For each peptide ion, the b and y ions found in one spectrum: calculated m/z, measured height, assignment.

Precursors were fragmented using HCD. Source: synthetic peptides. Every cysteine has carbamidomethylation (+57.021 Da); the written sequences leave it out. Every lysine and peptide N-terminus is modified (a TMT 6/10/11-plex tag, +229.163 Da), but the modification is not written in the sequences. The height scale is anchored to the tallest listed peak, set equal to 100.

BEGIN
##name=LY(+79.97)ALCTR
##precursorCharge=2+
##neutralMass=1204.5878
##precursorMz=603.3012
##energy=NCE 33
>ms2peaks
175.12  100 (y1)
276.17  38 (y2)
343.25  40 (b1)
436.20  28 (y3)
549.28  34 (y4)
586.28  19 (b2)
620.32  13 (y5)
657.32  38 (b3)
770.41  81 (b4)
863.35  20 (y6)
930.44  30 (b5)
END

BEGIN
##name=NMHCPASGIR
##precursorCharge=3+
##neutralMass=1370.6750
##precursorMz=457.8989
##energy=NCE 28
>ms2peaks
175.12  5 (y1)
300.68  23 (y6++)
306.66  22 (b3++)
344.21  6 (b1)
345.22  3 (y3)
380.69  11 (y7++)
386.68  35 (b4++)
432.26  15 (y4)
435.20  1 (b5++)
449.22  2 (y8++)
470.72  4 (b6++)
475.25  29 (b2)
503.29  12 (y5)
542.75  2 (b8++)
600.35  100 (y6)
612.31  38 (b3)
760.38  12 (y7)
772.34  7 (b4)
END

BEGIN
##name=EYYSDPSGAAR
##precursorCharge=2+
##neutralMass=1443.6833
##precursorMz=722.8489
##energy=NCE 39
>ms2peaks
175.12  17 (y1)
246.16  1 (y2)
359.21  18 (b1)
374.21  2 (y4)
522.28  12 (b2)
558.30  100 (y6)
685.34  6 (b3)
760.36  1 (y8)
772.37  4 (b4)
887.40  39 (b5)
923.42  2 (y9)
1086.49  3 (y10)
END

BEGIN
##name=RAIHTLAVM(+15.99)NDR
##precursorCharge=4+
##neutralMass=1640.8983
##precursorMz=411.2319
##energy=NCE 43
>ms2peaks
175.12  74 (y1)
193.64  9 (b1++)
229.16  11 (b2++)
236.49  9 (b4+++)
270.17  7 (b5+++)
285.70  9 (b3++)
290.15  14 (y2)
354.23  100 (b4++)
386.27  11 (b1)
404.19  35 (y3)
404.75  55 (b5++)
457.31  8 (b2)
461.30  49 (b6++)
496.81  24 (b7++)
551.22  16 (y4)
570.39  14 (b3)
650.29  3 (y5)
707.45  4 (b4)
808.50  3 (b5)
END

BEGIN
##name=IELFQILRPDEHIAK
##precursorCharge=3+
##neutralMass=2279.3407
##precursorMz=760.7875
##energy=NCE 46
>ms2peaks
343.25  49 (b1)
349.23  4 (y4++)
376.28  67 (y1)
447.31  81 (y2)
472.30  100 (b2)
560.40  33 (y3)
585.38  72 (b3)
597.84  2 (y8++)
621.89  6 (b8++)
697.46  14 (y4)
727.93  21 (b10++)
732.45  49 (b4)
792.45  9 (b11++)
826.50  11 (y5)
860.51  65 (b5)
860.98  5 (b12++)
905.03  2 (y13++)
941.53  3 (y6)
973.59  18 (b6)
1038.58  14 (y7)
1086.68  9 (b7)
1454.86  3 (b10)
END

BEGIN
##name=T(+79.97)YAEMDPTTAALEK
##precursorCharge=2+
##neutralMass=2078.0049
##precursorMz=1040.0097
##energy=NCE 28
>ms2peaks
376.28  34 (y1)
411.18  30 (b1)
505.32  15 (y2)
574.25  5 (b2)
618.40  14 (y3)
645.28  16 (b3)
689.44  15 (y4)
760.48  8 (y5)
774.33  13 (b4)
861.52  4 (y6)
905.37  10 (b5)
1020.39  57 (b6)
1059.62  100 (y8)
1174.65  14 (y9)
1305.69  11 (y10)
1434.73  6 (y11)
1505.77  7 (y12)
1668.84  9 (y13)
END

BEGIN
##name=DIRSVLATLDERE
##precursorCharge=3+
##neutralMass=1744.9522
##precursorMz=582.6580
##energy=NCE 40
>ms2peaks
148.06  6 (y1)
304.16  60 (y2)
307.69  18 (b3++)
345.20  61 (b1)
351.21  11 (b4++)
400.75  8 (b5++)
433.20  100 (y3)
457.29  9 (b6++)
458.28  7 (b2)
492.81  17 (b7++)
543.33  21 (b8++)
548.23  8 (y4)
599.87  11 (b9++)
657.38  91 (b10++)
661.32  6 (y5)
701.39  32 (y12++)
721.91  7 (b11++)
762.36  11 (y6)
833.40  19 (y7)
946.48  9 (y8)
1045.55  4 (y9)
1085.65  3 (b8)
1132.58  5 (y10)
END

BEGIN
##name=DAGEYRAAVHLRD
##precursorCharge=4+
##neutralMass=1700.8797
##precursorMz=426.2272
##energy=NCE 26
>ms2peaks
270.65  30 (y4++)
290.15  6 (y2)
345.20  9 (b1)
367.54  100 (y9+++)
391.22  2 (y7++)
403.23  46 (y3)
416.23  6 (b2)
433.89  11 (b10+++)
453.24  15 (y12+++)
461.24  3 (b6++)
473.26  8 (b3)
496.75  6 (b7++)
532.27  42 (b8++)
540.29  21 (y4)
550.80  6 (y9++)
581.81  80 (b9++)
602.30  33 (b4)
615.32  3 (y10++)
643.83  5 (y11++)
650.34  2 (b10++)
END